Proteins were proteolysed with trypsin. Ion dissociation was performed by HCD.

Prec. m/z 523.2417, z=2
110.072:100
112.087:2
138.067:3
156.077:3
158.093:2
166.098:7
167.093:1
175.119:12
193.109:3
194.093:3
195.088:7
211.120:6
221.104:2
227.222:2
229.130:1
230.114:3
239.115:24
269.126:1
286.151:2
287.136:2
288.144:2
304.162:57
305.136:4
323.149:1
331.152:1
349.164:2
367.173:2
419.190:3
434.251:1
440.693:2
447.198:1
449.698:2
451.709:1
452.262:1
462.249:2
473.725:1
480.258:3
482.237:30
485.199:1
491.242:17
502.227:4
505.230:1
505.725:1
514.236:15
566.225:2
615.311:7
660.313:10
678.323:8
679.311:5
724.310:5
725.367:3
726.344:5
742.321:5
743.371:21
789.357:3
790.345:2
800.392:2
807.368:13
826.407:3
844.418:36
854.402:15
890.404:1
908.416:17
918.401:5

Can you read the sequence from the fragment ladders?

The uncharged mass of the precursor at m/z 523.2417 (2+) is 1044.469 Da.

y ions read from the C-terminal end; the starting point is water plus a proton (19.018):
y1 175.119: +156.101 = R
y2 304.162: +129.043 = E
y3 419.190: +115.028 = D
y4 566.225: +147.035 = M(+15.99)
y5 679.311: +113.086 = L/I
y6 807.368: +128.057 = Q
y7 908.416: +101.048 = T
Interval from the last y ion to the full peptide (MH+): 137.06 = H

For the b series, read from the N-terminus and start from a proton (1.007):
b2 239.115: +238.108 = possibly H + T
b3 367.173: +128.058 = Q
b4 480.258: +113.085 = L/I
b6 742.321: +262.063 = possibly D + M(+15.99), or M + M
Subtracting water and the last b ion from MH+: 285.14 = possibly E + R, or V + W

The matched sequence, HTQLM[Oxidation]DER, has a theoretical mass of 1044.466 Da. Note that the steps do not separate L from I.

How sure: near certain
Fragment matches:
175.119 y1
304.162 y2
419.190 y3
566.225 y4
679.311 y5
807.368 y6
908.416 y7
239.115 b2
367.173 b3
480.258 b4
742.321 b6
158.093 y1-NH3
286.151 y2-H2O
287.136 y2-NH3
502.227 y4-CH4SO
615.311 y5-CH4SO
331.152 y5-H2O^2+
743.371 y6-CH4SO
789.357 y6-H2O
790.345 y6-NH3
844.418 y7-CH4SO
890.404 y7-H2O
221.104 b2-H2O
349.164 b3-H2O
462.249 b4-H2O
678.323 b6-CH4SO
724.310 b6-H2O
211.120 a2
452.262 a4
491.242 precursor-CH4SO^2+
514.236 precursor-H2O^2+
230.114 int. TQ
110.072 immonium H
112.087 immonium R-NH3